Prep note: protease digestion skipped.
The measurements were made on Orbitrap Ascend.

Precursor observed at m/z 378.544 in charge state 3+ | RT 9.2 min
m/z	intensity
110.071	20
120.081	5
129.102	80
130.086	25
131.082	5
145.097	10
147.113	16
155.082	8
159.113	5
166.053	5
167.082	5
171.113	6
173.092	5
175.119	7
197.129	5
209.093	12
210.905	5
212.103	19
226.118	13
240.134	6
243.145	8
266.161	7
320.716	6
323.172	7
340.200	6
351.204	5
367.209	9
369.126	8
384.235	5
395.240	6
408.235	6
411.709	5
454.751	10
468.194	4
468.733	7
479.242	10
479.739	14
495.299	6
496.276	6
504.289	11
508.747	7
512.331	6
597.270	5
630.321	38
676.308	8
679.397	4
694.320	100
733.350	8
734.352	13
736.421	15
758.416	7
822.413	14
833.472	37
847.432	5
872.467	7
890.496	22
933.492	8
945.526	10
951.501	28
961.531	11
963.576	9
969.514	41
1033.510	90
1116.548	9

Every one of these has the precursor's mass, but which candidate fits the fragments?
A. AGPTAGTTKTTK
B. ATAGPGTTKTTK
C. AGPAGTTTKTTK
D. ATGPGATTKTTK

Candidate B. Matched b and y ions per candidate: 6 for A, 8 for B, 5 for C and 5 for D.

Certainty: 0.99
Peaks accounted for: y1-18 = 129.10, y8 = 833.47, y1-17 = 130.09, y9 = 890.50, internal GPG = 212.10, y1 = 147.11, y7 = 736.42, b3-18 = 226.12, y10 = 961.53, a2 = 145.10, b2-18 = 155.08, y8-18^2+ = 408.24, y6^2+ = 340.20, b2 = 173.09, y6 = 679.40
Probable second peptide in the scan: TPNKPSRTSM(ox) [z=3] - y1 = 166.05, y5 = 597.27, y6 = 694.32, y7 = 822.41, b9 = 969.51, y9 = 1033.51